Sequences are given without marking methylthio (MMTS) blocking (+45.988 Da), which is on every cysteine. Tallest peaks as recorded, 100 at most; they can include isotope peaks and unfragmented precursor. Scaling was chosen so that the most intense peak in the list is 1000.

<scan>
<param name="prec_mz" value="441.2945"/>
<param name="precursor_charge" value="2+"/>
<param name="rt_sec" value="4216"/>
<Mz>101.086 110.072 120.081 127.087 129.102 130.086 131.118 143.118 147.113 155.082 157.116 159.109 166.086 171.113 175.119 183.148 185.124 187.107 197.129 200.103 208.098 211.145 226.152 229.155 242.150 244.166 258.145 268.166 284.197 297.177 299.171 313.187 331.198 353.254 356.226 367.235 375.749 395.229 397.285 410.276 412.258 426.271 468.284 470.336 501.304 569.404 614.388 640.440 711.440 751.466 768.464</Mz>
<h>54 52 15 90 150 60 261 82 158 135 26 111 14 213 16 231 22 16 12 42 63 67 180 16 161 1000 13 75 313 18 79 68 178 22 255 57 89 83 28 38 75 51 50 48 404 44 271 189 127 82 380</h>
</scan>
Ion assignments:
mz,ion
129.10,y1-H2O
130.09,y1-NH3
147.11,y1
242.15,b3
244.17,y2
284.20,int VAL
313.19,b4
426.27,b5
569.40,y5
640.44,y6
Best match: AAVALVLPK (prob. 99%)
Modifications: none | Elemental formula: C42H76N10O10 | Precursor error: -0.2 ppm | Intensity explained: 35% | Source protein: Interleukin 23 receptor (IL23R, A0A8V0ZU82) | Taxon: Gallus gallus | Precursor neutral mass: 880.574 Da | Order taken from the database: A1-V3, V6-L7

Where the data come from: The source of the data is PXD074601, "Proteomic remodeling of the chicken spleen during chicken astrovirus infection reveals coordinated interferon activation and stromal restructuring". Sample origin: Gallus gallus. Recorded for this sample: strain: specific-pathogen-free White Leghorn; material: spleen; time: 4 days post-infection. Proteins were subjected to digestion with trypsin. Instrument: Q Exactive.